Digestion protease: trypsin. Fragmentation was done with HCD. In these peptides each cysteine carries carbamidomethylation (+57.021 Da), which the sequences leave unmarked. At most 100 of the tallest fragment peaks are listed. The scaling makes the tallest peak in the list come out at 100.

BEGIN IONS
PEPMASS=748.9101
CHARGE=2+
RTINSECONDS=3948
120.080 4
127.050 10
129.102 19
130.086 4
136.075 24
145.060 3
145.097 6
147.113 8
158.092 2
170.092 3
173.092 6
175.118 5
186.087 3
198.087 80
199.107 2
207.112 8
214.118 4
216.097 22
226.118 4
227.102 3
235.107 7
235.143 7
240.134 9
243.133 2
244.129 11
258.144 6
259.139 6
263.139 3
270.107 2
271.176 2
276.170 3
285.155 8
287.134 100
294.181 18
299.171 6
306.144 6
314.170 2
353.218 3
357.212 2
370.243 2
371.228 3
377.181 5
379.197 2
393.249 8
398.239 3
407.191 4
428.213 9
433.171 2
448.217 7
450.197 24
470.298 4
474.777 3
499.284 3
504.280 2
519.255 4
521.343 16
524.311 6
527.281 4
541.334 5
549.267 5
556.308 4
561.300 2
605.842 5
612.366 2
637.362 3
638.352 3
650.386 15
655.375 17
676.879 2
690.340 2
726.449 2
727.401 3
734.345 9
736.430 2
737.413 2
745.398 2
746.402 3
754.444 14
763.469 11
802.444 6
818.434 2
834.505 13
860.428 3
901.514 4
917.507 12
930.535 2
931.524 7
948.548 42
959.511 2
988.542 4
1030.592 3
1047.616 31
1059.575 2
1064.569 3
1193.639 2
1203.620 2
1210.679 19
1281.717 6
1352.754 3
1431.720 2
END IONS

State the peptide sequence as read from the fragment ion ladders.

The precursor, m/z 748.9101 with charge state 2+, has neutral mass 1495.806 Da.

The y ions, taken from the C-terminus, build up from water plus a proton (19.018):
y1 147.113: +128.095 = K
y2 294.181: +147.068 = F
y3 393.249: +99.068 = V
y4 521.343: +128.094 = K
y5 650.386: +129.043 = E
y6 763.469: +113.083 = L/I
y7 834.505: +71.036 = A
y8 948.548: +114.043 = N
y9 1047.616: +99.068 = V
y10 1210.679: +163.063 = Y
y11 1281.717: +71.038 = A
y12 1352.754: +71.037 = A
Gap between the last y ion and the whole peptide (MH+): 144.06 = a gap, perhaps G + S

b series | from N-terminus | start H+ (1.007):
b 145.060: +144.053 = a gap, perhaps G + S
b 216.097: +71.037 = A
b 287.134: +71.037 = A
b 450.197: +163.063 = Y
b 549.267: +99.070 = V
b 734.345: +185.078 = a gap, perhaps A + N, or G + Q

Reading, N- to C-terminus: [144.053]AAYVNALEKVFK (unresolved stretches are given as masses). Mass does not tell L from I, so L stands for either.

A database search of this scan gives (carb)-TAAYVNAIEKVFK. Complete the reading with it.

(carb)-T accounts for the 144.053 gap (calc. 144.053).
The whole peptide comes to 1495.803 Da, against 1495.806 measured.

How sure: very high
Labelled peaks:
120.080  imm(F)
129.102  y1-H2O
130.086  y1-NH3
136.075  imm(Y)
145.060  b1
147.113  y1
158.092  int. NA-CO
186.087  int. NA
198.087  b2-H2O
207.112  int. AY-CO
214.118  int. VN
216.097  b2
235.107  int. AY
235.143  int. YV-CO
240.134  int. EK-H2O
243.133  int. IE
258.144  int. EK
259.139  a3
263.139  int. YV
276.170  y2-H2O
285.155  int. VNA
287.134  b3
294.181  y2
299.171  int. NAI
306.144  int. AAY
314.170  int. AIE
353.218  int. IEK-H2O
357.212  int. EKV
371.228  int. IEK
377.181  int. YVN
393.249  y3
398.239  int. VNAI
428.213  int. NAIE
448.217  int. AYVN
450.197  b4
470.298  int. IEKV
474.777  y8^2
504.280  int. EKVF
521.343  y4
524.311  y9^2
549.267  b5
605.842  y10^2
650.386  y5
676.879  y12^2
734.345  b7
763.469  y6
834.505  y7
930.535  y8-H2O
931.524  y8-NH3
948.548  y8
1030.592  y9-NH3
1047.616  y9
1210.679  y10
1281.717  y11
1352.754  y12